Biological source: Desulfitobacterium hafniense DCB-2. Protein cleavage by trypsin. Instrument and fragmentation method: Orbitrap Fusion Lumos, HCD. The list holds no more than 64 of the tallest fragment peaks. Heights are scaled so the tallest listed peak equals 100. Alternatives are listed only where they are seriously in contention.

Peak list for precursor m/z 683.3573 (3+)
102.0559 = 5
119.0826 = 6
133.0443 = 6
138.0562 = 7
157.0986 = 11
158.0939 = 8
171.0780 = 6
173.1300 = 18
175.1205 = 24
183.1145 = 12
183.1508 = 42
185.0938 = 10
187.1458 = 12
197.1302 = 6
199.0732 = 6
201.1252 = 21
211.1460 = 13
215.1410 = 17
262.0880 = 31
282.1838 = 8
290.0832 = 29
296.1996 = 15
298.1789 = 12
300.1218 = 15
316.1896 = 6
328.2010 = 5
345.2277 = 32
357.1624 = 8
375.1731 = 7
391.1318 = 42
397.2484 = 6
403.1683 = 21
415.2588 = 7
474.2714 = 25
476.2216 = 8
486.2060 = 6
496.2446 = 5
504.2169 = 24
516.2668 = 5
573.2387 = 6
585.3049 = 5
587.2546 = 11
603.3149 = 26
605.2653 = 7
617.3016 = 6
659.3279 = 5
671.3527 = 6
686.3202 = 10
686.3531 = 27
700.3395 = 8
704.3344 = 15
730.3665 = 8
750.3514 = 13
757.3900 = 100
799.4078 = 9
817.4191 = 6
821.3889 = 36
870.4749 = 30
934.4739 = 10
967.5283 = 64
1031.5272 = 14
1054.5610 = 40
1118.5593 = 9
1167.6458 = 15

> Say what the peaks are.
- 175.1205: y1 +R
- 345.2277: y3 +GL
- 474.2714: y4 +E
- 603.3149: y5 +E
- 750.3514: y6 +M[Oxidation]
- 821.3889: y7 +A
- 934.4739: y8 +I
- 1031.5272: y9 +P
- 516.2668: y9++
- 1118.5593: y10 +S
- 201.1252: b2 +VT
- 415.2588: b4 +IT
- 704.3344: b6 +C[Carbamidomethyl]E
- 817.4191: b7 +I
- 158.0939: y1-NH3
- 328.2010: y3-NH3
- 585.3049: y5-H2O
- 686.3531: y6-CH4SO
- 757.3900: y7-CH4SO
- 870.4749: y8-CH4SO
- 967.5283: y9-CH4SO
- 1054.5610: y10-CH4SO
- 1167.6458: y11-CH4SO
- 183.1145: b2-H2O
- 296.1996: b3-H2O
- 397.2484: b4-H2O
- 686.3202: b6-H2O
- 799.4078: b7-H2O
- 173.1300: a2
- 282.1838: internal PIA
- 298.1789: internal ISP
- 316.1896: internal TIT
- 357.1624: internal ITC[Carbamidomethyl]-H2O
- 375.1731: internal ITC[Carbamidomethyl]
- 391.1318: internal TC[Carbamidomethyl]E
- 403.1683: internal C[Carbamidomethyl]EI
- 476.2216: internal TITC[Carbamidomethyl]
- 504.2169: internal ITC[Carbamidomethyl]E
- 102.0559: imm(E)
- 133.0443: imm(C(cam))

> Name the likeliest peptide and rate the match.
1. VTITC[Carbamidomethyl]EIISPIAM[Oxidation]EEGLR [0.99]

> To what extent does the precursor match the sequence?
Calculation gives m/z 683.3516, hence an error of +8.3 ppm.

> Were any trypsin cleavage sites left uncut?
The peptide contains none.